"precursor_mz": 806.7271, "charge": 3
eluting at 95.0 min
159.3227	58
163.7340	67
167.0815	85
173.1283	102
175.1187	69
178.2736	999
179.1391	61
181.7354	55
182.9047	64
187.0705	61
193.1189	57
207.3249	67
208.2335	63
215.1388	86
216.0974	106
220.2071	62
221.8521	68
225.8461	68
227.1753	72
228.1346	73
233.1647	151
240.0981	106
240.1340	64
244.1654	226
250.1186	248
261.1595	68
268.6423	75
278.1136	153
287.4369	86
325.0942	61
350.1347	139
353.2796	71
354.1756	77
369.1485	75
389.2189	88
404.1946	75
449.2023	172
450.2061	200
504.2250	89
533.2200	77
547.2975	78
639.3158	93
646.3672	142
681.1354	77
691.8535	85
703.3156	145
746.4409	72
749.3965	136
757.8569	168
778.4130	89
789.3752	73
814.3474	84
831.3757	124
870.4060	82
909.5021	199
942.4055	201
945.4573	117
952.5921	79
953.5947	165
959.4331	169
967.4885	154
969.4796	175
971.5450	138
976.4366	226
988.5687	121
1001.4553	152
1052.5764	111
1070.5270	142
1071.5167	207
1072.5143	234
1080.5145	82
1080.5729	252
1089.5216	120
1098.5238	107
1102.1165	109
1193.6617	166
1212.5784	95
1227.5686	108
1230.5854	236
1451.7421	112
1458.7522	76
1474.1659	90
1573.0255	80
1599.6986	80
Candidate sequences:
1. FLQGTQADDLVSAIQQNANHFT [secure]
Mods: none; Molecular formula: C105H160N30O36; Theoretical neutral mass: 2417.1612 Da; Explained intensity: 21%; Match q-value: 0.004; Precursor neutral mass: 2417.159 Da; Peptide ends: one end was not made by the enzyme; Residues the ladder does not order: F1-L2, G4-D9, S12-A13, N17-N19, H20-T22
Ions assigned: a2 = 233.1647, b2 = 261.1595, b3 = 389.2189, y3 = 404.1946, y6 = 703.3156, y7-NH3 = 814.3474, y7 = 831.3757, y8-NH3 = 942.4055, y8 = 959.4331, b9 = 976.4366, b10-H2O = 1071.5167, y9 = 1072.5143, b10 = 1089.5216, y11-H2O = 1212.5784, y11 = 1230.5854

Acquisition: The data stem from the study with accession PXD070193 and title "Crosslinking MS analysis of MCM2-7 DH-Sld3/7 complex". Organism: Saccharomyces cerevisiae. Experimental condition: run type: fraction series; material: purified MCM2-7 double hexamer-Sld3/Sld7 protein complex; treatment: BS3 crosslinking; dose: 5 mM BS3; extract: tryptic peptides, size exclusion enriched crosslinked peptides; fraction: SEC fraction 9. Enzyme used for proteolysis: trypsin. Spectra from Orbitrap Fusion Lumos.